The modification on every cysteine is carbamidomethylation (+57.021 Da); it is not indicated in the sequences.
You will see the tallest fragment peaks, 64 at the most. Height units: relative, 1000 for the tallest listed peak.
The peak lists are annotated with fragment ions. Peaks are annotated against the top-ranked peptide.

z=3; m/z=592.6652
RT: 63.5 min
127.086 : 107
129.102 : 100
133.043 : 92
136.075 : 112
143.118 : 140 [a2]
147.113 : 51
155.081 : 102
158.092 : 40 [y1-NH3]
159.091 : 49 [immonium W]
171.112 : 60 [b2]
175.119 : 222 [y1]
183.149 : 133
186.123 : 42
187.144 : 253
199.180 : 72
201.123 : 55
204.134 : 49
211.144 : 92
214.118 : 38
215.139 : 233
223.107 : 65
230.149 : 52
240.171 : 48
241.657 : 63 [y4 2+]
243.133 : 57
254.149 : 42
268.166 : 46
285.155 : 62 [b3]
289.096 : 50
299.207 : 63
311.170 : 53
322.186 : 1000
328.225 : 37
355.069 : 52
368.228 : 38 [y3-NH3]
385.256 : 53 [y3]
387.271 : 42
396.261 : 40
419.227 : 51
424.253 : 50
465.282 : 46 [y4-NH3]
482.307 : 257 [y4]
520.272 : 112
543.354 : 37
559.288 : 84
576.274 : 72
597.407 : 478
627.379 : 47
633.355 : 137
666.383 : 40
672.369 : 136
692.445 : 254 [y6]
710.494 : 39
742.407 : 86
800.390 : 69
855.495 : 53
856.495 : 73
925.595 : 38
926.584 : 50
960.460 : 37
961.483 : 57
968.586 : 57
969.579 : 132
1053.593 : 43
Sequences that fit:
1) AVNVTWINGEPIPPLR (probable, 90%)
Mods: none
Chemical formula: C82H130N22O22
Calculated mass: 1774.9730 Da
Bonds covered: 6 of 15
Source protein: Cold-shock domain-containing protein (PTTT1_LOCUS29359, A0A8J9X845)
Residues: 101-116
Stretches of unproven order: A1-V2, V4-E10, P11-I12, P14-L15

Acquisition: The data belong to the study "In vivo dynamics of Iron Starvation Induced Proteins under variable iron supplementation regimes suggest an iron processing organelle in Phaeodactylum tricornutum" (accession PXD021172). Sampled organism(s): Phaeodactylum tricornutum. Sample details: material: cells. The proteins were cleaved with trypsin. What were the spectra measured on? Q Exactive Plus.